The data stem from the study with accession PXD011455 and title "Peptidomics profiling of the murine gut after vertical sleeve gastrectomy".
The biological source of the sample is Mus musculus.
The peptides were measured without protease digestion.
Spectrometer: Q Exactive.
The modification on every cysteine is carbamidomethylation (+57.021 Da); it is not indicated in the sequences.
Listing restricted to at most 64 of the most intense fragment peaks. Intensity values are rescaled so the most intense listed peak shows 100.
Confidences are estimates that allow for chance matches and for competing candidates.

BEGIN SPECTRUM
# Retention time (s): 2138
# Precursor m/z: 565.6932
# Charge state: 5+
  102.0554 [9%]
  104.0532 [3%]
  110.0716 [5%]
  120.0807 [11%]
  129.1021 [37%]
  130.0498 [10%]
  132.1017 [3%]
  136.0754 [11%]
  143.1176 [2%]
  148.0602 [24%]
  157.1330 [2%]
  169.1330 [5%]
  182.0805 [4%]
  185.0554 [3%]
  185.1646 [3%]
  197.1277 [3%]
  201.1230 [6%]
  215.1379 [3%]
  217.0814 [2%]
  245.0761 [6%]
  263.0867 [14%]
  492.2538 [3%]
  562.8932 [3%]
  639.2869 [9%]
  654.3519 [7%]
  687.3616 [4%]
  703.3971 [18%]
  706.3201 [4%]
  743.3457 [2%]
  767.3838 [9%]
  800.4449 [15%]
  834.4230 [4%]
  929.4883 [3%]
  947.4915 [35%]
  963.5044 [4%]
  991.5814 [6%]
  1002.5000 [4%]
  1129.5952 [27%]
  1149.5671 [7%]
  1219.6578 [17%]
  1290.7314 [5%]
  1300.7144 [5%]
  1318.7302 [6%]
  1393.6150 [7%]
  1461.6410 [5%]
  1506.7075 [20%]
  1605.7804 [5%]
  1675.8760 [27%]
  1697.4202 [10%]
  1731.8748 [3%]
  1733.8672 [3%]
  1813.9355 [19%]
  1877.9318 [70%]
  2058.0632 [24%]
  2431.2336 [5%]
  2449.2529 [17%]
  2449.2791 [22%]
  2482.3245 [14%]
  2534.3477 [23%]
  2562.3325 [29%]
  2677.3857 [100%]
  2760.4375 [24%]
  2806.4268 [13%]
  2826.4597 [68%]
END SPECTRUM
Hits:
1. FRSTM(+15.99)KPVQKVLEDSDLKKSDIDE (0.99)
Modified residues: oxidation on M5 | Theoretical neutral mass: 2823.4324 Da | Source protein: Endoplasmic reticulum chaperone BiP (Hspa5, P20029) | Protein positions: 336-359 | Organism: Mus musculus | Measured neutral mass: 2823.430 Da | Residues the ladder does not order: F1-T4, E13-D14, S15-D16, K19-D21
Matched peaks:
ion	m/z
imm. E	102.0554
imm. M	104.0532
imm. F	120.0807
y1-18	130.0498
y1	148.0602
PV-28 internal	169.1330
PV internal	197.1277
y2-18	245.0761
y2	263.0867
b4	492.2538
b5	639.2869
y17(3+)	654.3519
y6	706.3201
b6	767.3838
y7	834.4230
y8-18	929.4883
y8	947.4915
b8	963.5044
y10	1149.5671
b10	1219.6578
a11	1290.7314
b11-18	1300.7144
b11	1318.7302
y12	1393.6150
y13	1506.7075
y14	1605.7804
b14	1675.8760
y15	1733.8672
b16-64	1813.9355
b16	1877.9318
y18	2058.0632
b21-18	2431.2336
b21	2449.2791
a22	2534.3477
b22	2562.3325
b23	2677.3857